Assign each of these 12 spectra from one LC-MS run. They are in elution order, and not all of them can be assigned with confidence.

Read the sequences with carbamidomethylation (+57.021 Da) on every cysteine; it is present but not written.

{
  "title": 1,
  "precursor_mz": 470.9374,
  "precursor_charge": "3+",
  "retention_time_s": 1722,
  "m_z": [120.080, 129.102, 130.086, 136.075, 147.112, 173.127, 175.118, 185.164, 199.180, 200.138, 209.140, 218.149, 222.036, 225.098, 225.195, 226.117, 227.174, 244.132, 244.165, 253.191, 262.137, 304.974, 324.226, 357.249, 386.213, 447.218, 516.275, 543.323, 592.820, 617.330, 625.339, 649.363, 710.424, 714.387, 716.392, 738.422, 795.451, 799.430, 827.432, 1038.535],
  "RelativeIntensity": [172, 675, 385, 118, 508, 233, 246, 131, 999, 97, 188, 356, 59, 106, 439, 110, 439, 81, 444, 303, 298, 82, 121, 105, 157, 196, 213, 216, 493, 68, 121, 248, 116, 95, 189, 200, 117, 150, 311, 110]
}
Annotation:
147.112 y1 +K
262.137 y2 +D
447.218 y4 +GQ
799.430 y8
592.820 y11^2 +TQR
649.363 y12^2 +L
227.174 b2 +IL
129.102 y1-H2O
130.086 y1-NH3
199.180 a2
386.213 int TQR
Best match: ILTQRPAALGQDK 99%
Chemical formula: C61H107N19O19
Precursor mass error: -6.2 ppm

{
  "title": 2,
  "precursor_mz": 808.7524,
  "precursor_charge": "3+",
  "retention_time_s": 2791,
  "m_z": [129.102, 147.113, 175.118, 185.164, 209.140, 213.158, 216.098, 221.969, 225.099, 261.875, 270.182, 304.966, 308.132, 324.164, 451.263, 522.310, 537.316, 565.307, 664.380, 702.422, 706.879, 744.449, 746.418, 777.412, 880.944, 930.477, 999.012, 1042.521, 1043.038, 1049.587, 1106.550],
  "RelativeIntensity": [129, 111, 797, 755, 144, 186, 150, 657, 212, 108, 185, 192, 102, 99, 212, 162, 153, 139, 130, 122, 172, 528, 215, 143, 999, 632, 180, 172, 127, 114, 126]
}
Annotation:
175.118 y1 +R
451.263 y3 +YL
746.418 y6 +PPT
706.879 y11^2
880.944 y14^2 +ANY
930.477 y15^2 +V
999.012 y16^2 +H
1042.521 y17^2 +S
1106.550 y18^2 +Q
213.158 b2 +LV
565.307 b5 +QSH
664.380 b6 +V
185.164 a2
537.316 a5
216.098 int QS
225.099 int SH
324.164 int SHV
Best match: LVQSHVANYPFHERPPTYLR 90%
Chemical formula: C112H166N32O29
Precursor mass error: -6.0 ppm

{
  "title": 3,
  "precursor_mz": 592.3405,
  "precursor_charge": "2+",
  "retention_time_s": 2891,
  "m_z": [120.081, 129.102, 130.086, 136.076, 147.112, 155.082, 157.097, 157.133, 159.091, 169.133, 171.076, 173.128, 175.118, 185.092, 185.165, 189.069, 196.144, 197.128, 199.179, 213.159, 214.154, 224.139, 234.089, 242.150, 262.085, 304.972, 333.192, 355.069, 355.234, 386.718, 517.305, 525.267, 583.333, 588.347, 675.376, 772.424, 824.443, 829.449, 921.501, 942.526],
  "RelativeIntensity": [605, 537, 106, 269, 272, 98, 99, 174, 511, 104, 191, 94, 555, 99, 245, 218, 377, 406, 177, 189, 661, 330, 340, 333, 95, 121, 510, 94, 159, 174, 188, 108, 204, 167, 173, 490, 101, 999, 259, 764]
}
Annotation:
175.118 y1 +R
517.305 y5
588.347 y6 +A
675.376 y7 +S
772.424 y8 +P
386.718 y8^2
829.449 y9 +G
942.526 y10 +L
242.150 b2 +QL
355.234 b3 +L
224.139 b2-H2O
214.154 a2
583.333 prec-H2O^2
155.082 int GP
157.097 int PS-CO
185.092 int PS
Best match: QLLGPSAAALSR 99%
Chemical formula: C51H90N16O16
Precursor mass error: -4.7 ppm

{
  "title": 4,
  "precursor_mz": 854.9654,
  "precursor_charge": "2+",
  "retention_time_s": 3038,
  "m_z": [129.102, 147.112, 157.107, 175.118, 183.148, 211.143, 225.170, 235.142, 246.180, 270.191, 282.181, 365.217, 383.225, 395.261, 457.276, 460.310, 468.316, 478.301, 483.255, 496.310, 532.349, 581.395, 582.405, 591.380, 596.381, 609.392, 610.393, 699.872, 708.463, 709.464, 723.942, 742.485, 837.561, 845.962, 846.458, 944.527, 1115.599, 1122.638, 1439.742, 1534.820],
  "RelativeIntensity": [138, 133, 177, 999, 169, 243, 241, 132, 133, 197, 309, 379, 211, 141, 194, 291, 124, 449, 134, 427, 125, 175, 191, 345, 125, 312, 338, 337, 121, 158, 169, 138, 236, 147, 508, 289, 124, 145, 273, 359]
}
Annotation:
175.118 y1 +R
1439.742 y14
270.191 b2 +RI
1534.820 b15
157.107 y1-H2O
483.255 y4-NH3
845.962 prec-H2O^2
846.458 prec-NH3^2
Best match: RIPSAVSSPLNSPLDR 60%; else none of these 40%

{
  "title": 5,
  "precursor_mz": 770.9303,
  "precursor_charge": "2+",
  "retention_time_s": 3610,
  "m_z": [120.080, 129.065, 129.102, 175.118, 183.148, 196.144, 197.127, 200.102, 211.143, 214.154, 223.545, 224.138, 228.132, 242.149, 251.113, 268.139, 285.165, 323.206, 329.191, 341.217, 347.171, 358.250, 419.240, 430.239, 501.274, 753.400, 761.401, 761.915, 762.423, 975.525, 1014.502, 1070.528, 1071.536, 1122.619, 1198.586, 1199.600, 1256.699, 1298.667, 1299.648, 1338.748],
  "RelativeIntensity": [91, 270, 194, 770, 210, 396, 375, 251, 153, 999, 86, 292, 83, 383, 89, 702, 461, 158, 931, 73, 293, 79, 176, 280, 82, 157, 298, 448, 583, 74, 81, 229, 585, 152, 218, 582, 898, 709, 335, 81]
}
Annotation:
175.118 y1 +R
419.240 y3 +ML
975.525 y8
1256.699 y11 +PLA
285.165 b2 +QR
1122.619 b10
268.139 b2-NH3
762.423 prec-NH3^2
Best match: QRPLALNTVEMLR 90%
Chemical formula: C66H117N21O19S
Precursor mass error: -6.2 ppm

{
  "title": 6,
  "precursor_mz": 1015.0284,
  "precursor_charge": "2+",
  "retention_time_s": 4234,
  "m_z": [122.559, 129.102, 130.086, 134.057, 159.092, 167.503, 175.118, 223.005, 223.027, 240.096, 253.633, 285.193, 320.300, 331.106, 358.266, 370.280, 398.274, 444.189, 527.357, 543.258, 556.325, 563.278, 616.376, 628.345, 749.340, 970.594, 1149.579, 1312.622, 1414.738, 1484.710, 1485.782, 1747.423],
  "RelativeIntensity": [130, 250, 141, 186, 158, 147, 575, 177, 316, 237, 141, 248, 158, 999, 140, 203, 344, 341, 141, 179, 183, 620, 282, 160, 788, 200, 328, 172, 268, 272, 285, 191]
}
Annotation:
563.278 y6
749.340 y8 +GE
1149.579 y12
1312.622 y13 +Y
1484.710 y15 +AT
285.193 b3 +KGV
398.274 b4 +I
616.376 b6 +FA
129.102 y1-H2O
130.086 y1-NH3
370.280 a4
Best match: KGVIFATYSSLIGESQSGGK 90%
Chemical formula: C90H145N23O30
Precursor mass error: -5.2 ppm

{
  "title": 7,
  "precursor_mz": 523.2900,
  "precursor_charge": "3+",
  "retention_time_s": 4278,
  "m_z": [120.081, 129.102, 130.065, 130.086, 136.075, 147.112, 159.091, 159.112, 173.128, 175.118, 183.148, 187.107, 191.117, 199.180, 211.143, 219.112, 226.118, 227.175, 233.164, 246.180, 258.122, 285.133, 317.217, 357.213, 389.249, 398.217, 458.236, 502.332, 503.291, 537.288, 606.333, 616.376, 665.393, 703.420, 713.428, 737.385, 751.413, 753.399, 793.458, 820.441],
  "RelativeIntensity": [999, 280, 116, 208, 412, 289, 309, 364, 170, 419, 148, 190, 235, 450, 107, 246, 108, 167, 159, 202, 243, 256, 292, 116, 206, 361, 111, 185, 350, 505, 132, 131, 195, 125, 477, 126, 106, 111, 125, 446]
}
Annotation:
147.112 y1 +K
246.180 y2 +V
317.217 y3 +A
159.112 y3^2
503.291 y4 +W
616.376 y5 +I
398.217 b3 +LFH
129.102 y1-H2O
130.086 y1-NH3
233.164 a2
458.236 int SIWA
120.081 immonium F
159.091 immonium W
Best match: LFHPLEQSIWAVK 99%
Chemical formula: C76H114N18O18
Precursor mass error: -4.9 ppm
Another precursor seems to contribute: SVIGMGTGAGAYILTR, 3+, precursor 522.95. Ions: y1 175.118, b2 187.107, b4 357.213, y3 389.249, y4 502.332, y5 665.393, y7 793.458

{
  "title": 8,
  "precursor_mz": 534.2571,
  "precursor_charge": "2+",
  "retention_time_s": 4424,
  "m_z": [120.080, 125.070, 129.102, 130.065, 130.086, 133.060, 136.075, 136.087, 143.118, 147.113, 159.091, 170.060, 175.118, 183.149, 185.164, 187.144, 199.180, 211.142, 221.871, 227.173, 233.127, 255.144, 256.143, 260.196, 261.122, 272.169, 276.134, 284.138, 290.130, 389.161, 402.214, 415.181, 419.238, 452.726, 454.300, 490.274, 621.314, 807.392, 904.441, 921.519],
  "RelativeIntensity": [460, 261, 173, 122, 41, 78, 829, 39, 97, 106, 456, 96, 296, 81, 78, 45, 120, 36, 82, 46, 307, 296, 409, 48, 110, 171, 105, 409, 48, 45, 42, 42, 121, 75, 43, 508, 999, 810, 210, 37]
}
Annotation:
175.118 y1 +R
272.169 y2 +P
419.238 y3 +F
490.274 y4 +A
621.314 y5 +M
807.392 y6 +W
904.441 y7 +P
452.726 y7^2
261.122 b2 +YP
255.144 y2-NH3
402.214 y3-NH3
233.127 a2
256.143 int PW-CO
284.138 int PW
389.161 int WMA
415.181 int PWM
120.080 immonium F
136.075 immonium Y
159.091 immonium W
Best match: YPWMAFPR 99%
Chemical formula: C53H70N12O10S
Precursor mass error: -5.8 ppm

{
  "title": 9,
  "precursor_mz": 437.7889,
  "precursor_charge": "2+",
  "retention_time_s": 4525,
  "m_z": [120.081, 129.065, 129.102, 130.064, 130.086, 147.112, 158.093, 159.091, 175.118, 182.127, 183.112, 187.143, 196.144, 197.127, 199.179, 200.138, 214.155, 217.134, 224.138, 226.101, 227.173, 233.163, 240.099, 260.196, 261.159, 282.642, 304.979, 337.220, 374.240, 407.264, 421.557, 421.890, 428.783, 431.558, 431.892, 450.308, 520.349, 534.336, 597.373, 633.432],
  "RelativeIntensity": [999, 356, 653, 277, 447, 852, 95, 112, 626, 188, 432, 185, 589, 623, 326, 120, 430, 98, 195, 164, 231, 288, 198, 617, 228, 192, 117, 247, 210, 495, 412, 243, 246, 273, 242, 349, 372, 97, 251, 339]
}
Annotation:
147.112 y1 +K
260.196 y2 +L
407.264 y3 +F
520.349 y4 +L
633.432 y5 +L
129.102 y1-H2O
130.086 y1-NH3
224.138 b2-H2O
337.220 b3-H2O
450.308 b4-H2O
597.373 b5-H2O
214.155 a2
428.783 prec-H2O^2
199.179 int IL-CO
227.173 int IL
233.163 int LF-CO
261.159 int LF
120.081 immonium F
Best match: QILLFLK 99%
Chemical formula: C44H75N9O9
Precursor mass error: -6.3 ppm

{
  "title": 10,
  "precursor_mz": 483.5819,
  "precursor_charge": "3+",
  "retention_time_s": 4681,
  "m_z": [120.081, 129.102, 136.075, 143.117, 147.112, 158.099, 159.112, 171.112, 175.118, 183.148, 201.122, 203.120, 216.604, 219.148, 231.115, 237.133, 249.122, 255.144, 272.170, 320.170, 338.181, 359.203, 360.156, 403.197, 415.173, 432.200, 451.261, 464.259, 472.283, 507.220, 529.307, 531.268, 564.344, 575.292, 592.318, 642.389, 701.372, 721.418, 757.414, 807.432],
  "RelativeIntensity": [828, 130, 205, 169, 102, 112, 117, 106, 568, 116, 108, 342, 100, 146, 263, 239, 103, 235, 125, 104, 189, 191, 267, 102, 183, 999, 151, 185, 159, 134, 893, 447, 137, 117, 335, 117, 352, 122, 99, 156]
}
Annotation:
175.118 y1 +R
432.200 y3 +PC
216.604 y3^2
531.268 y4 +V
701.372 y6 +GI
231.115 b2 +MV
360.156 b3 +E
507.220 b4 +F
415.173 y3-NH3
203.120 a2
143.117 int GI-CO
171.112 int GI
120.081 immonium F
Best match: MVEFLQGIVPCR 98%
Chemical formula: C64H105N17O17S2
Precursor mass error: -5.3 ppm
Another precursor seems to contribute: VHTILQDLGLSPR, 3+, precursor 483.61. Ions: b2 237.133, y2 272.170, b3 338.181, y3 359.203, b4 451.261, y4 472.283, y5 529.307, b5 564.344, y6 642.389, y7 757.414, b7 807.432

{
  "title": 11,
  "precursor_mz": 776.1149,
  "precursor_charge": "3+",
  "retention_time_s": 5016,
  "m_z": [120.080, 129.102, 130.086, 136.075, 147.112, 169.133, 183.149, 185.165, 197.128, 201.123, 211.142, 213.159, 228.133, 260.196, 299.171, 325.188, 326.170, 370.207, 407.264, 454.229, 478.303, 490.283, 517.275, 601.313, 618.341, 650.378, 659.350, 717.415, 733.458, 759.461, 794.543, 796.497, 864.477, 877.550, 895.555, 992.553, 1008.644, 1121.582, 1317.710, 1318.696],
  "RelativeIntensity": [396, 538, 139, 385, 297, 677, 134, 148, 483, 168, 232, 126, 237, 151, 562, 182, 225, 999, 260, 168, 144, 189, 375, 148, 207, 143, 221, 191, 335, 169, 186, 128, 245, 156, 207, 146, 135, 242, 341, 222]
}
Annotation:
147.112 y1 +K
490.283 y4 +TLE
618.341 y5 +Q
717.415 y6 +V
864.477 y7 +F
992.553 y8 +Q
1121.582 y9 +E
1317.710 y11 +PV
659.350 y11^2
213.159 b2 +VL
895.555 b9
1008.644 b10 +I
129.102 y1-H2O
130.086 y1-NH3
601.313 y5-NH3
211.142 b4-NH3^2
877.550 b9-H2O
185.165 a2
326.170 int PVE
454.229 int PVEQ
120.080 immonium F
Best match: VLKPLLSGSIPVEQFVQTLEK picked at isotope +1 90%
Chemical formula: C108H181N25O31

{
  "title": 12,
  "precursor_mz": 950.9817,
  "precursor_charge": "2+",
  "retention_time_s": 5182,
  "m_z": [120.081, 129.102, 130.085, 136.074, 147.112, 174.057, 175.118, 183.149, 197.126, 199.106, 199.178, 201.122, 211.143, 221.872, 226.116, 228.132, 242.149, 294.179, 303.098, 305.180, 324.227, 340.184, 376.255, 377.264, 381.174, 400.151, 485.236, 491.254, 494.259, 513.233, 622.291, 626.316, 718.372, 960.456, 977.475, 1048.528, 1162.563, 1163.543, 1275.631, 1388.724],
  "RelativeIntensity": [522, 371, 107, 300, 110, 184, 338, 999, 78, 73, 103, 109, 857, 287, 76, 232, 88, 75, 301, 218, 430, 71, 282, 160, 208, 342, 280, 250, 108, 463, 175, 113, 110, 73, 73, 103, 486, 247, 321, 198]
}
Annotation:
147.112 y1 +K
305.180 y3 +SA
491.254 y4 +W
622.291 y5 +M
977.475 y8 +QVQ
1048.528 y9 +A
1162.563 y10 +N
1275.631 y11 +I
1388.724 y12 +L
174.057 b1 +[+42.0106]-M
303.098 b2 +E
400.151 b3 +P
513.233 b4 +I
626.316 b5 +L
129.102 y1-H2O
130.085 y1-NH3
201.122 y2-NH3
960.456 y8-NH3
485.236 a4
324.227 int PIL
340.184 int EPI
Best match: [+42.0106]-MEPILINAQVQMWSAK 99%
Chemical formula: C85H137N21O24S2
Precursor mass error: -5.2 ppm

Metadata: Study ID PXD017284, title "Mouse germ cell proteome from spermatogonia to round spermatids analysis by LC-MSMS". In terms of species, the sample is from Mus musculus. Sample conditions: material: male germ cells; fraction: fraction 5. Digestion protease: trypsin. The peptide ions were fragmented by HCD; the mass spectrometer was Q Exactive HF.